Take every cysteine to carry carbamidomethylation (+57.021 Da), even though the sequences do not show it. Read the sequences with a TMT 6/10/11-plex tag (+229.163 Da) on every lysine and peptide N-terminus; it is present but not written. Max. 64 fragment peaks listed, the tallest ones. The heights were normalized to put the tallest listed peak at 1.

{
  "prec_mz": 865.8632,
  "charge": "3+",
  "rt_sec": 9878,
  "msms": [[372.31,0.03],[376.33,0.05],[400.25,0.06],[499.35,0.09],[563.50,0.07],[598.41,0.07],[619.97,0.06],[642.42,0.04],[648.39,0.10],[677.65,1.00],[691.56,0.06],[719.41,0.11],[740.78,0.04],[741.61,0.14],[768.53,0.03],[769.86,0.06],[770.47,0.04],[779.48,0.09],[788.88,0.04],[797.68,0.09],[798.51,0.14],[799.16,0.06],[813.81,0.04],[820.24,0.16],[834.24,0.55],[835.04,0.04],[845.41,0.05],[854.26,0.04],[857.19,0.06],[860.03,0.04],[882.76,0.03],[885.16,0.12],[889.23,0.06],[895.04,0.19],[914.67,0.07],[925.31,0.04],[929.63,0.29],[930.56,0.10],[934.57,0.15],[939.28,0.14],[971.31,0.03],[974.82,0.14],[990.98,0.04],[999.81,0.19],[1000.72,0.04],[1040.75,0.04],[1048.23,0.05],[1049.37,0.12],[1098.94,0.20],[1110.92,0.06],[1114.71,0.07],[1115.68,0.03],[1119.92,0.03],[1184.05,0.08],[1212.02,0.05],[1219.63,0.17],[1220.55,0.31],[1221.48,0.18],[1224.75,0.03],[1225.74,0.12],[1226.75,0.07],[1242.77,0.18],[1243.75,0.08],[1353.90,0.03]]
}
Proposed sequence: GIVVGIKLDQGGAPLAGTNK
Estimated probability: 0.99
Monoisotopic mass: 2594.5728 Da | Precursor mass error: -1.9 ppm | Share of listed intensity explained: 60% | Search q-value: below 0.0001 | From protein: Fructose-bisphosphate aldolase B (Aldob, P00884) | Residues: 102-121 | Taxon: Rattus norvegicus | Order taken from the database: G1-I2, G17-N19
Matched peaks:
a(2): 372.31
y(1): 376.33
b(2): 400.25
b(3): 499.35
b(7)(2+): 563.50
b(4): 598.41
b(8)(2+): 619.97
y(4): 648.39
b(9)(2+): 677.65
y(5): 719.41
b(10)(2+): 741.61
b(6): 768.53
b(12)(2+): 798.51
b(13)(2+): 834.24
b(14)(2+): 882.76
y(14)(2+): 914.67
y(7): 929.63
y(7) iso1: 930.56
b(15)(2+): 939.28
y(15)(2+): 971.31
b(16)(2+): 974.82
y(16)(2+): 999.81
y(17)(2+): 1049.37
y(18)(2+): 1098.94
y(10): 1114.71
y(10) iso1: 1115.68
y(11): 1242.77
y(11) iso1: 1243.75
b(9): 1353.90

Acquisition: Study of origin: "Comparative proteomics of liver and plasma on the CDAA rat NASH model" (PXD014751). The sample material stems from Rattus norvegicus. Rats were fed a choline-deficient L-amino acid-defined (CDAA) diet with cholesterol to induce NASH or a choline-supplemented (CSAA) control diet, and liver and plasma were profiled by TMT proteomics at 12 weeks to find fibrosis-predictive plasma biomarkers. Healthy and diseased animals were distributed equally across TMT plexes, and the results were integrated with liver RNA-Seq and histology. Recorded for this sample: strain: Han Wistar (RjHan:WI); time: 12 weeks on diet; diet: CDAA and CSAA animals mixed in one TMT plex. Enzyme used for proteolysis: trypsin. Spectra were recorded on Orbitrap Fusion Lumos using CID fragmentation. MS2 resolution: low (0.5 m/z tolerance).